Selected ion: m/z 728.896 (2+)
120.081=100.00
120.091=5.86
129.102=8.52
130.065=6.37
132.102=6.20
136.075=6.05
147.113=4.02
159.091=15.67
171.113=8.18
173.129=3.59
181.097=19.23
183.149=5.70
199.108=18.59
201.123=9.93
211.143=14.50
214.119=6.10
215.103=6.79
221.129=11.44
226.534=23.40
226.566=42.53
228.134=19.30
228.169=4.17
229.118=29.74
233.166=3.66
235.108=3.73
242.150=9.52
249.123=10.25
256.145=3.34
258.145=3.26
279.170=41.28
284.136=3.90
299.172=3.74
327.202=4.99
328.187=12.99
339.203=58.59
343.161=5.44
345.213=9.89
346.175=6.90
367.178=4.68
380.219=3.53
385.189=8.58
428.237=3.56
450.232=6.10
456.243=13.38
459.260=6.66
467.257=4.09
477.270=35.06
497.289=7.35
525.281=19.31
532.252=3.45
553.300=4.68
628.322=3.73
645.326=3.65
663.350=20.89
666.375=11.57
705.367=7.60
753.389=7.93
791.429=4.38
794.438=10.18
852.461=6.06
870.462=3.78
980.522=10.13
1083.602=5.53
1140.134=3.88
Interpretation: IDVQPLQWPTFL (99%)
Share of listed intensity explained: 72% | Bond coverage: 10 of 11 | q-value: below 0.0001 | Protein match: ABC-type dipeptide transport system, periplasmic component (Ferpe_0761, H9UBI5) | Organism: Fervidobacterium pennivorans | Order not fixed by the main ion series: I1-D2
Fragment ions: {"Imm-F": 120.08, "y1": 132.10, "Imm-W": 159.09, "int PT-CO": 171.11, "int PT-H2O": 181.10, "int PL-CO": 183.15, "int PT": 199.11, "a2": 201.12, "int PL": 211.14, "int DV": 215.10, "int TF-CO": 221.13, "int VQ": 228.13, "b2": 229.12, "int LQ": 242.15, "int TF": 249.12, "y2": 279.17, "b3": 328.19, "int QPL": 339.20, "int DVQ": 343.16, "int PTF": 346.18, "int WPT-H2O": 367.18, "y3": 380.22, "int WPT": 385.19, "b4": 456.24, "y4-H2O": 459.26, "y4": 477.27, "int PLQW": 525.28, "int WPTF": 532.25, "b5": 553.30, "y5": 663.35, "b6": 666.38, "b7": 794.44, "b8": 980.52}

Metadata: The specimen is from Fervidobacterium pennivorans DSM 9078. Sample conditions: strain: DSM 9078; genome: CP003260. Cleaved with trypsin. Instrument | Orbitrap Exploris 480.